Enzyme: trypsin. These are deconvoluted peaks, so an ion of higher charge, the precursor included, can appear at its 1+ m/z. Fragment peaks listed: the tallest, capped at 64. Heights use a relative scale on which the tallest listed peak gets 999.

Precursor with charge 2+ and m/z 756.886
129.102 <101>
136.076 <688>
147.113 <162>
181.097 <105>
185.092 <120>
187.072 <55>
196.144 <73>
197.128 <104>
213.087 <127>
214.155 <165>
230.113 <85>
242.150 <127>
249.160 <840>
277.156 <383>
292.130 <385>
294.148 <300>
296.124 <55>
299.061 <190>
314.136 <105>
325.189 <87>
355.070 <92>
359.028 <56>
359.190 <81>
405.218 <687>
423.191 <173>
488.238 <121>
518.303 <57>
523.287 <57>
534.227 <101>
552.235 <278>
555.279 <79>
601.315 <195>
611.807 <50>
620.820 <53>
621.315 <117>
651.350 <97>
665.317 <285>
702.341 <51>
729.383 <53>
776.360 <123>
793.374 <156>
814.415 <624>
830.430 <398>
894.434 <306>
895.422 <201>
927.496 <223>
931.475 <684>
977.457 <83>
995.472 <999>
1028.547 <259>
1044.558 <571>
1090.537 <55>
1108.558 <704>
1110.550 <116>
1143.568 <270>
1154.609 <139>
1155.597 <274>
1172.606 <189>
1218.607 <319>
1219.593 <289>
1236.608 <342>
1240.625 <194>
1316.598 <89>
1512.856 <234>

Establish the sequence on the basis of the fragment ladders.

Given a precursor m/z of 756.886 and a charge of 2+, the neutral mass equals 1511.757 Da.

With water plus a proton (19.018) as the starting point, the y ladder from the C-terminus reads:
y1 147.113: +128.095 = K
y2 294.148: +147.035 = M(+15.99)
y3 423.191: +129.043 = E
y4 552.235: +129.044 = E
y5 665.317: +113.082 = L/I
y6 793.374: +128.057 = Q
y7 894.434: +101.060 = T
y8 995.472: +101.038 = T
y9 1108.558: +113.086 = L/I
y10 1236.608: +128.050 = Q
Going from the last y ion to the whole peptide (MH+): 276.16 = possibly L/I + Y

b series (read from the N-terminus; start 1.007, a proton):
b2 277.156: +276.149 = possibly L/I + Y
b3 405.218: +128.062 = Q
b4 518.303: +113.085 = L/I

That gives [gap 276.149]QLTTQLEEM[+15.9949]K; these steps do not settle the rest. I and L are not distinguished.

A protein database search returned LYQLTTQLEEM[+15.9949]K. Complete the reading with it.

276.149 Da is LY, whose residues add up to 276.147.
Total: 1511.754 Da calculated, 1511.757 Da from the precursor.

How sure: 99%
Fragment matches: 147.113 y1, 294.148 y2, 423.191 y3, 552.235 y4, 665.317 y5, 793.374 y6, 894.434 y7, 995.472 y8, 1108.558 y9, 1236.608 y10, 277.156 b2, 405.218 b3, 518.303 b4, 129.102 y1-H2O, 359.190 y3-CH4SO, 488.238 y4-CH4SO, 534.227 y4-H2O, 729.383 y6-CH4SO, 776.360 y6-NH3, 931.475 y8-CH4SO, 977.457 y8-H2O, 1044.558 y9-CH4SO, 1090.537 y9-H2O, 1218.607 y10-H2O, 1219.593 y10-NH3, 830.430 b7-H2O, 249.160 a2, 214.155 int(QL-CO), 230.113 int(TQ), 242.150 int(QL), 292.130 int(YQ), 136.076 imm Y